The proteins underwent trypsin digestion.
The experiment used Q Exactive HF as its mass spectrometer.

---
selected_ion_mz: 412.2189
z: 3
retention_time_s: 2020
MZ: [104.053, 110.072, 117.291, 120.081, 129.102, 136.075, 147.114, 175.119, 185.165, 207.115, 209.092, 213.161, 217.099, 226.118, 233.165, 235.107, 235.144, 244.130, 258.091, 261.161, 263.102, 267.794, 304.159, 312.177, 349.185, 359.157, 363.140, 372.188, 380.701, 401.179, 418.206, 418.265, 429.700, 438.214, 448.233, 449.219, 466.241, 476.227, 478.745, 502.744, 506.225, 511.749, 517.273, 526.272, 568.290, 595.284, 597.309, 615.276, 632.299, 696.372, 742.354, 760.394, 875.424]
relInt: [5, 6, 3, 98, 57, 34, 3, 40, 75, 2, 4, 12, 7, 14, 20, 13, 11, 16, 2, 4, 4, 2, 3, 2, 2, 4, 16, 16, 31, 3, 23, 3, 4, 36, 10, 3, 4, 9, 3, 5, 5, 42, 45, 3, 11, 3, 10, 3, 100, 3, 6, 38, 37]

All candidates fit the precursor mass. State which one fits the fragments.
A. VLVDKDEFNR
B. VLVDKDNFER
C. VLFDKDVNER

The answer is C. Compare the matched b and y ions: 4 for A, 7 for B and 12 for C.

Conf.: firm, 99%
Peak assignments: 120.081 Imm-F, 175.119 y1, 185.165 a2, 213.161 b2, 233.165 int(LF-CO), 235.107 int(FD-CO), 244.130 int(DK), 261.161 int(LF), 263.102 int(FD), 304.159 y2, 359.157 int(DKD), 372.188 y6-NH3²⁺, 380.701 y6²⁺, 401.179 y3-NH3, 418.206 y3, 429.700 y7-NH3²⁺, 438.214 y7²⁺, 502.744 y8-H2O²⁺, 506.225 int(FDKD), 511.749 y8²⁺, 517.273 y4, 568.290 y9²⁺, 615.276 y5-NH3, 632.299 y5, 760.394 y6, 875.424 y7